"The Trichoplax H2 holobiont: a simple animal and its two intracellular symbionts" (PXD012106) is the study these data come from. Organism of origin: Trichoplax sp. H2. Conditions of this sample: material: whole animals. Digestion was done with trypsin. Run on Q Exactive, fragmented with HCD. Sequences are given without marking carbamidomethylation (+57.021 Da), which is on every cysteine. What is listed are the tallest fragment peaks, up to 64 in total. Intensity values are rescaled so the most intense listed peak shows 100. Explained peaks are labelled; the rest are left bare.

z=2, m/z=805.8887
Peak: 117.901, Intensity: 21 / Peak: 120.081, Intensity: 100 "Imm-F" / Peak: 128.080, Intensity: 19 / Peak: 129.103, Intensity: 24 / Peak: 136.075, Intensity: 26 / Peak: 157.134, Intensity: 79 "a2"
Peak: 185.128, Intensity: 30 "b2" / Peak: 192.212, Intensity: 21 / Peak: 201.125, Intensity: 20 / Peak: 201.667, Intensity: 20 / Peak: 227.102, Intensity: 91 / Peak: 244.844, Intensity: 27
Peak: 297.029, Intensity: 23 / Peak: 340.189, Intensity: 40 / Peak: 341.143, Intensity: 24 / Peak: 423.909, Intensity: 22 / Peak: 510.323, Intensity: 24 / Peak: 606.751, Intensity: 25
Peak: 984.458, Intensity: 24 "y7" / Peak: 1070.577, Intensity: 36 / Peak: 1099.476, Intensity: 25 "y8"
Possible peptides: {"LALDVDFQEFEER": "probable, 90%"}
Mods: none | Molecular formula: C72H107N17O25 | Theoretical neutral mass: 1609.7624 Da | Explained intensity: 36% | Backbone bonds with an ion: 3 of 12 | Protein match: N-acyl-aliphatic-L-amino acid amidohydrolase (TRIADDRAFT_50344, B3RWV3) | Measured neutral mass: 1609.763 Da